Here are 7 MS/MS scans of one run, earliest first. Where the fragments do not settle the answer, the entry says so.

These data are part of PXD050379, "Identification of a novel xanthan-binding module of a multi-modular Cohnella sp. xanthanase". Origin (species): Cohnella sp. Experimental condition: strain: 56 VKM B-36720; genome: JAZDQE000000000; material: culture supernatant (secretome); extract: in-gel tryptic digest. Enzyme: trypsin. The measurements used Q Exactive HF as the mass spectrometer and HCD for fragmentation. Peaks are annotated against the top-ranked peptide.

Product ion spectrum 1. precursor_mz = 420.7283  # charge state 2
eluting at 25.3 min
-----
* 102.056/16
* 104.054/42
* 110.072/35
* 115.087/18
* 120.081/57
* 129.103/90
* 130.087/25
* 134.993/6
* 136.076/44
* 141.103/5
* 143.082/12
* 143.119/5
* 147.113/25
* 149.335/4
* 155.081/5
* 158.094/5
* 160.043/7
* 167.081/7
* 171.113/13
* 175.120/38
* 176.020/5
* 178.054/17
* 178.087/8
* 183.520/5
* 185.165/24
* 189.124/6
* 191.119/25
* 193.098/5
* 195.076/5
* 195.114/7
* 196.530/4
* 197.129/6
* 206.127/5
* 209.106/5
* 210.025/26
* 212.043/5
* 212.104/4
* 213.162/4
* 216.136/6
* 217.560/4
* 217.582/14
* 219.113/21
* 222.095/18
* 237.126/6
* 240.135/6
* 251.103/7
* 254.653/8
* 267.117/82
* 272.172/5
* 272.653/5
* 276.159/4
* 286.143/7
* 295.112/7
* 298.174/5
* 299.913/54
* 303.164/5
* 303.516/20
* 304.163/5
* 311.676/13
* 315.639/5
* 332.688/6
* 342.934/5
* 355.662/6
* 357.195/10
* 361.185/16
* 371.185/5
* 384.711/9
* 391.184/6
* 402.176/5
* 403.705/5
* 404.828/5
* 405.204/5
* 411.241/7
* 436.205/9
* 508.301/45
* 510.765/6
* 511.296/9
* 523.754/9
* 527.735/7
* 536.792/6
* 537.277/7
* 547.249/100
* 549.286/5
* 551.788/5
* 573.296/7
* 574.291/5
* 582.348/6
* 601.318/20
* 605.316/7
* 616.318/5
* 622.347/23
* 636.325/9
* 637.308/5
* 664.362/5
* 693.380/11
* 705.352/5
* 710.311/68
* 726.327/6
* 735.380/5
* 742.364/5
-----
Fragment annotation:
ion	m/z
y1 +R	175.120
y3 +HV	411.241
y4 +P	508.301
y4++	254.653
y5 +N	622.347
y5++	311.676
y6 +A	693.380
b2 +FA	219.113
y1-NH3	158.094
y5-NH3	605.316
y5-NH3++	303.164
a2	191.119
imm H	110.072
imm F	120.081
Top candidate: FANPHVR
Estimated confidence: 75%
Close rivals: something else - 25%
Precursor neutral mass: 839.442 Da

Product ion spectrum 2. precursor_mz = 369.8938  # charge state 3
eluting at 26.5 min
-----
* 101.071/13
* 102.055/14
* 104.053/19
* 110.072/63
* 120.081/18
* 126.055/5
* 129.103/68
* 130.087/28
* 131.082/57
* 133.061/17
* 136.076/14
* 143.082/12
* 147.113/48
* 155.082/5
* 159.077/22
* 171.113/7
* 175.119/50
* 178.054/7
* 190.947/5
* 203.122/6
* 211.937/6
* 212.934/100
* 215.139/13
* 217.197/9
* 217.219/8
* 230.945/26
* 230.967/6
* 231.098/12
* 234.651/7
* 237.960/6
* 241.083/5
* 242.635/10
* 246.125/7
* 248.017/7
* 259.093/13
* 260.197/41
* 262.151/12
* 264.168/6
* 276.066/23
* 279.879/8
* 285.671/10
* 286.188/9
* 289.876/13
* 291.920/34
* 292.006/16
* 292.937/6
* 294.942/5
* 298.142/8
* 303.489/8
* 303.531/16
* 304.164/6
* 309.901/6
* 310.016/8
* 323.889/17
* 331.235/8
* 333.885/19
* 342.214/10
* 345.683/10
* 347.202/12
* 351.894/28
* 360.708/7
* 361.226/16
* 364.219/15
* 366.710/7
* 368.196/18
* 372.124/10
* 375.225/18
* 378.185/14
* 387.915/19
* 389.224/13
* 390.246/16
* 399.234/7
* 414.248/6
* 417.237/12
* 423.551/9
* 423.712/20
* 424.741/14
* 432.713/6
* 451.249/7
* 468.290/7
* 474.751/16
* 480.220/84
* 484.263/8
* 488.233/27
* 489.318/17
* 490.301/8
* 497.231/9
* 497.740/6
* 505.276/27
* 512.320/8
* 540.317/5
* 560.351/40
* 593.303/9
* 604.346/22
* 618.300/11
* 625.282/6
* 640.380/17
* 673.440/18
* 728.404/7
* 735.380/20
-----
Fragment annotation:
ion	m/z
y1 +K	147.113
y2 +L	260.197
y3 +A	331.235
y4 +H	468.290
y4++	234.651
b3 +IRE	399.234
b4 +I	512.320
b5 +Q	640.380
b6++ +H	389.224
b7++ +A	424.741
y1-H2O	129.103
y1-NH3	130.087
precursor-NH3+++	364.219
imm Q	101.071
imm E	102.055
imm H	110.072
Top candidate: IREIQHALK
Estimated confidence: 80%
Close rivals: something else - 20%
Precursor neutral mass: 1106.660 Da

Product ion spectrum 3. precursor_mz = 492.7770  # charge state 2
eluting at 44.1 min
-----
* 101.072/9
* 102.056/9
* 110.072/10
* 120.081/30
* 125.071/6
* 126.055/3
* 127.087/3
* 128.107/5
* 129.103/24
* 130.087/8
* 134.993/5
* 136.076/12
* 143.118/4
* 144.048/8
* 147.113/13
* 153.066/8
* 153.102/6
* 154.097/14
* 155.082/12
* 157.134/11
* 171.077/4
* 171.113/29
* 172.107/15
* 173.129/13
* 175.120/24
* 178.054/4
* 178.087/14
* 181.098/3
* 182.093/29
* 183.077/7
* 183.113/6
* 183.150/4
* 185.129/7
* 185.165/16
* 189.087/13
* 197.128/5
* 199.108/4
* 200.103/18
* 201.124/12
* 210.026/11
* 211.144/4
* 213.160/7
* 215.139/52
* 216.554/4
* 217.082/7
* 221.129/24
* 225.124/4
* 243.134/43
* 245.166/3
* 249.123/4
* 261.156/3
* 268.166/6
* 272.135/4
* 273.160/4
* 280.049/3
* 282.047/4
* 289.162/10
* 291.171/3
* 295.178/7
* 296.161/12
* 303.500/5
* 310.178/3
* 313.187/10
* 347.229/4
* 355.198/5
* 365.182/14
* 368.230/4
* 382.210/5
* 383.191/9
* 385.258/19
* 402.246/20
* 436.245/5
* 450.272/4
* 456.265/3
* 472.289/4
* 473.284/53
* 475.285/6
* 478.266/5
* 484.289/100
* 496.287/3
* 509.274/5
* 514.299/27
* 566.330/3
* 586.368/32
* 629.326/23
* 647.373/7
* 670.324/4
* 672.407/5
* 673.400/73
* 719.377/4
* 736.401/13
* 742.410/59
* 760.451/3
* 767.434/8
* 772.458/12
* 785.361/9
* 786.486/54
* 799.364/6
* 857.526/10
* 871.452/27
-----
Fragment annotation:
ion	m/z
y1 +R	175.120
y3 +PI	385.258
y4 +E	514.299
y5 +D	629.326
y6 +L	742.410
y7 +E	871.452
b2 +IE	243.134
y3-NH3	368.230
y4-H2O	496.287
b2-H2O	225.124
a2	215.139
imm E	102.056
Top candidate: IELDEPIR
Estimated confidence: 90%
Mods: none
Monoisotopic mass: 983.5288 Da
Share of listed intensity explained: 22%
Precursor neutral mass: 983.539 Da
Residues whose order the peaks leave open: P6-I7

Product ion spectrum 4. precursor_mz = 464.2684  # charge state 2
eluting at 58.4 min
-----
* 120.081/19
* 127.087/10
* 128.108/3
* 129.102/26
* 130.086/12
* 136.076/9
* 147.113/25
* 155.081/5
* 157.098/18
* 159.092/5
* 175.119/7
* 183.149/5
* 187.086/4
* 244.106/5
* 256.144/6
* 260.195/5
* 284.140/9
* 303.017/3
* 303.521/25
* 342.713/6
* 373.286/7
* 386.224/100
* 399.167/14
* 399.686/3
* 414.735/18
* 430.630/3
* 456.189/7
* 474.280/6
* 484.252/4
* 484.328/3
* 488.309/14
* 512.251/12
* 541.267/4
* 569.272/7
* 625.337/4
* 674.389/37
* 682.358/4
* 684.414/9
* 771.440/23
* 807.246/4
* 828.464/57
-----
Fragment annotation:
ion	m/z
y1 +K	147.113
y2 +L	260.195
y3 +L	373.286
y4 +D	488.309
y5 +W	674.389
y6 +P	771.440
y6++	386.224
y7 +G	828.464
y7++	414.735
b2 +VG	157.098
y1-NH3	130.086
a2	129.102
GP-CO internal	127.087
GP internal	155.081
PW-CO internal	256.144
PW internal	284.140
PWD internal	399.167
GPWD internal	456.189
PWDL internal	512.251
PWDLL internal	625.337
imm W	159.092
Top candidate: VGPWDLLK
Estimated confidence: 99%
Mods: none
Monoisotopic mass: 926.5226 Da
Share of listed intensity explained: 76%
Precursor neutral mass: 926.522 Da
Residues whose order the peaks leave open: none

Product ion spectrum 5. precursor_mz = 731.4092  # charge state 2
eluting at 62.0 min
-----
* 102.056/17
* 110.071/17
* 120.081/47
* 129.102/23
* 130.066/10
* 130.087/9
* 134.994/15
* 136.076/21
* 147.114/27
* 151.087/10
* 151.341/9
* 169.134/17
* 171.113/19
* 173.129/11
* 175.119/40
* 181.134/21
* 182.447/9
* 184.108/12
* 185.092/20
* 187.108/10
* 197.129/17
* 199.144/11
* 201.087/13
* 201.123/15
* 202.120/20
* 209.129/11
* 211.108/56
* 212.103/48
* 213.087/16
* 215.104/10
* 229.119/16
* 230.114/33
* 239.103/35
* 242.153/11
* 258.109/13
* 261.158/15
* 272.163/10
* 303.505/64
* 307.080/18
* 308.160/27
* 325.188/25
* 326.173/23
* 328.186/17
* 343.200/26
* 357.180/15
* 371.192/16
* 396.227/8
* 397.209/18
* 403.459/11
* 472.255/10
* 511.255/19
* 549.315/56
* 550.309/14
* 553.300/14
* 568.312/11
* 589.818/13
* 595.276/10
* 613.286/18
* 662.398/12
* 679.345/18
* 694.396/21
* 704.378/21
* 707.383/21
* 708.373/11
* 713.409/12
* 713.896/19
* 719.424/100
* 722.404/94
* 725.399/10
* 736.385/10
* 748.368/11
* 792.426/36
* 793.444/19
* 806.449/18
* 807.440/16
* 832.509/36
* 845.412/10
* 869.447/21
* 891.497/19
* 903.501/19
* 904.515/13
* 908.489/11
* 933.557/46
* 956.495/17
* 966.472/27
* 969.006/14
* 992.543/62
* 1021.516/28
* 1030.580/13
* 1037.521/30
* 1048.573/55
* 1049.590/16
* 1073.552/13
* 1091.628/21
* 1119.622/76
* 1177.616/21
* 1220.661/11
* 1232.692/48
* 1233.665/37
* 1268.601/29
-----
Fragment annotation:
ion	m/z
y1 +R	175.119
y5	549.315
y6 +I	662.398
y7 +G	719.424
y8 +L	832.509
y9 +T	933.557
y10 +D	1048.573
y11 +A	1119.622
y12 +I	1232.692
b2 +QT	230.114
b3 +I	343.200
y10-H2O	1030.580
b2-H2O	212.103
b2-NH3	213.087
b3-H2O	325.188
b3-NH3	326.173
b4-H2O	396.227
b4-NH3	397.209
b5-H2O	511.255
b6-NH3	613.286
a2	202.120
precursor-H2O++	722.404
TLG internal	272.163
imm F	120.081
Top candidate: QTIADTLGIGGIFR
Estimated confidence: 99%
Mods: none
Monoisotopic mass: 1460.7987 Da
Share of listed intensity explained: 39%
Precursor neutral mass: 1460.804 Da
Residues whose order the peaks leave open: Q1-T2, G10-F13

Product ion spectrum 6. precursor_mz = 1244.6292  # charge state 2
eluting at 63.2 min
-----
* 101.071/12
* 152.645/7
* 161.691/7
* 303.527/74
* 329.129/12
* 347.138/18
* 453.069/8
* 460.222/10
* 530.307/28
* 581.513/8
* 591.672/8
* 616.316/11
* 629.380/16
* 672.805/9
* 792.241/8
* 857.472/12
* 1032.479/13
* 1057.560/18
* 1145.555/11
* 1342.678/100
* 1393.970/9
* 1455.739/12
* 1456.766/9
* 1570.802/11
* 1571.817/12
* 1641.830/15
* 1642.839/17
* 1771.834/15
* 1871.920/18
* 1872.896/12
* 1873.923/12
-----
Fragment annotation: no assignments
Top candidate: unidentified
Precursor neutral mass: 2487.244 Da

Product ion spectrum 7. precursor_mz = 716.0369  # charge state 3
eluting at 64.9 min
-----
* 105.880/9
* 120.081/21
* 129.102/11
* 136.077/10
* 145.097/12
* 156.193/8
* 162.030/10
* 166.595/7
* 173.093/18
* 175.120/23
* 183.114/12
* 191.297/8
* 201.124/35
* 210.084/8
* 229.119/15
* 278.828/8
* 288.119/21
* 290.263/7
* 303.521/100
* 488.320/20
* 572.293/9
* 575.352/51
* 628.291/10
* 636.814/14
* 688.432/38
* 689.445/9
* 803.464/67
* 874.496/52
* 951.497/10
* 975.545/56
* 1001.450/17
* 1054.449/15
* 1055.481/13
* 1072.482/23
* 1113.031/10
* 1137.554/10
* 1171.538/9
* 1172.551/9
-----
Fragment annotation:
ion	m/z
y1 +R	175.120
y4 +SLL	488.320
y5 +S	575.352
y6 +I	688.432
y7 +D	803.464
y8 +A	874.496
y9 +T	975.545
b2 +EV	229.119
b9	1001.450
b10 +A	1072.482
b11 +V	1171.538
b12++ +T	636.814
b12-NH3++	628.291
a2	201.124
TA-CO internal	145.097
TA internal	173.093
TAD internal	288.119
b11 13C	1172.551
Top candidate: EVDGEKDIDAVTADISSLLR
Estimated confidence: 99%
Mods: none
Monoisotopic mass: 2145.0801 Da
Share of listed intensity explained: 62%
Precursor neutral mass: 2145.089 Da
Residues whose order the peaks leave open: E1-V2, D3-D9, S17-L19